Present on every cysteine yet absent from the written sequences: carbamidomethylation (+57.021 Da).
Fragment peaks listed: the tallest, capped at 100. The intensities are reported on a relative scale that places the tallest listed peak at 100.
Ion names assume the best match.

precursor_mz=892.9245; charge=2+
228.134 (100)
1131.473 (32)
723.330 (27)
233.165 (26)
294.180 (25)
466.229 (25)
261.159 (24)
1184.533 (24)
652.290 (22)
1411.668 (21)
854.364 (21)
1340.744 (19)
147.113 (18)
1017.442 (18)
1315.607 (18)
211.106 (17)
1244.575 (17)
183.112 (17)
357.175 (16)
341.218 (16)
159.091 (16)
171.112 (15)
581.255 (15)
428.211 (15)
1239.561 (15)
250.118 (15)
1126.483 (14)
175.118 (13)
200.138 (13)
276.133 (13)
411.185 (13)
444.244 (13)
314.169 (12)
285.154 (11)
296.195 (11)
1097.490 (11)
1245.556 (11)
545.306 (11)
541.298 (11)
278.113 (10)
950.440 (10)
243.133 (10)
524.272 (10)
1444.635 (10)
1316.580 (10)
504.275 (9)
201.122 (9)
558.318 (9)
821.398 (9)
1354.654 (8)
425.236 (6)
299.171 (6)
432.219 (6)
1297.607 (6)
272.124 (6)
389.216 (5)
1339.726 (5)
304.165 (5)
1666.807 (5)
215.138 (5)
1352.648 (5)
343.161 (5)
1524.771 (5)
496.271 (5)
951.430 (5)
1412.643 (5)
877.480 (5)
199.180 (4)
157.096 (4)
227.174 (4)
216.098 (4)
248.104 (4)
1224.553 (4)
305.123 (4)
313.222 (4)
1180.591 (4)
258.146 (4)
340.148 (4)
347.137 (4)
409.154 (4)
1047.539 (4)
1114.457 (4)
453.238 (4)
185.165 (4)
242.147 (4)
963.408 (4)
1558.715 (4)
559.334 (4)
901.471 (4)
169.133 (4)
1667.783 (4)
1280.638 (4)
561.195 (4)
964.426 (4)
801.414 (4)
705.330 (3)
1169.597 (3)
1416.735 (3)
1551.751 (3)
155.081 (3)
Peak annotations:
147.113 → y(1) +K
294.180 → y(2) +F
466.229 → y(4) +GD
581.255 → y(5) +D
652.290 → y(6) +A
723.330 → y(7) +A
854.364 → y(8) +M
1017.442 → y(9) +Y
1131.473 → y(10) +N
1244.575 → y(11) +I
1315.607 → y(12) +A
1444.635 → y(13) +E
228.134 → b(2) +LN
341.218 → b(3) +L
541.298 → b(5) +EA
705.330 → y(7)-18
1114.457 → y(10)-17
1297.607 → y(12)-18
211.106 → b(2)-17
453.238 → b(4)-17
524.272 → b(5)-17
200.138 → a(2)
313.222 → a(3)
215.138 → internal LE-28
243.133 → internal LE
250.118 → internal NY-28
278.113 → internal NY
299.171 → internal AIN
314.169 → internal LEA
357.175 → internal NLE
409.154 → internal NYM
428.211 → internal NLEA
Candidate: LNLEAINYMAADGDFK - 0.90
Mods: none; Calculated mass: 1783.8451 Da; Error: -6.0 ppm; Cleavages seen: 13 of 15; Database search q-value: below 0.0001; Protein: Galectin-1 (LGALS1, P09382); Protein's organism: Homo sapiens

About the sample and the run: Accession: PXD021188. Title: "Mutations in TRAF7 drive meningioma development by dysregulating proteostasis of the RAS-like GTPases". The sample was taken from Homo sapiens. Sample conditions: material: primary meningeal cells; extract: tryptic digest, total proteome. Proteolysis: trypsin. These spectra were measured on Q Exactive HF.